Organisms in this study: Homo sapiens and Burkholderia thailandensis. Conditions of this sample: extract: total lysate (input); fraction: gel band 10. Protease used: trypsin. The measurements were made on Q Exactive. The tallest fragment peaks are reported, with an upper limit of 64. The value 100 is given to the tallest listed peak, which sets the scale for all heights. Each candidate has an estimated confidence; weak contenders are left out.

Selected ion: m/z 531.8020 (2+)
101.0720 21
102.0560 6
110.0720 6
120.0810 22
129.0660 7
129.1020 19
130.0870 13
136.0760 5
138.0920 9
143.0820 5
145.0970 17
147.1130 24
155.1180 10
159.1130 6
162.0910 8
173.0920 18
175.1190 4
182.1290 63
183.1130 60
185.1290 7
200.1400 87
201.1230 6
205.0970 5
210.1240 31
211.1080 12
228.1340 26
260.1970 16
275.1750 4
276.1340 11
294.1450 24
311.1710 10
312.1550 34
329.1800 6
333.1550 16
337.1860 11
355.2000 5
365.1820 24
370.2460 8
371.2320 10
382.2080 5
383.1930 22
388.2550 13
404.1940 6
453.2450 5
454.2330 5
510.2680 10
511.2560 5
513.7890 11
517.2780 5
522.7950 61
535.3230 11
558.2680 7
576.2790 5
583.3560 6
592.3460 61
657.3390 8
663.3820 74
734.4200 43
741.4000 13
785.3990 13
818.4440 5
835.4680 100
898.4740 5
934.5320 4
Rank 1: QVTAAGFQLK - 0.99
Modified residues: none
Chemical formula: C48H79N13O14
Monoisotopic mass: 1061.5869 Da
Precursor error: +2.4 ppm
Matched intensity: 80%
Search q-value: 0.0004
Source protein: Regulatory, FmdB family domain protein (C7S16_2913, A0AAW9D3R6)
Organism: Burkholderia thailandensis
Stretches of unproven order: none
Assignments: 147.1130 -> y1 +K, 260.1970 -> y2 +L, 388.2550 -> y3 +Q, 535.3230 -> y4 +F, 592.3460 -> y5 +G, 663.3820 -> y6 +A, 734.4200 -> y7 +A, 835.4680 -> y8 +T, 934.5320 -> y9 +V, 228.1340 -> b2 +QV, 329.1800 -> b3 +T, 129.1020 -> y1-H2O, 130.0870 -> y1-NH3, 370.2460 -> y3-H2O, 371.2320 -> y3-NH3, 818.4440 -> y8-NH3, 210.1240 -> b2-H2O, 211.1080 -> b2-NH3, 311.1710 -> b3-H2O, 312.1550 -> b3-NH3, 382.2080 -> b4-H2O, 383.1930 -> b4-NH3, 453.2450 -> b5-H2O, 454.2330 -> b5-NH3, 510.2680 -> b6-H2O, 511.2560 -> b6-NH3, 657.3390 -> b7-H2O, 785.3990 -> b8-H2O, 898.4740 -> b9-H2O, 101.0720 -> a1, 200.1400 -> a2, 522.7950 -> precursor-H2O 2+, 129.0660 -> internal-AG, 143.0820 -> internal-AA, 145.0970 -> internal-TA-CO, 173.0920 -> internal-TA, 183.1130 -> internal-VT-H2O, 201.1230 -> internal-VT, 205.0970 -> internal-GF, 276.1340 -> internal-FQ, 333.1550 -> internal-GFQ, 404.1940 -> internal-AGFQ, 120.0810 -> immonium F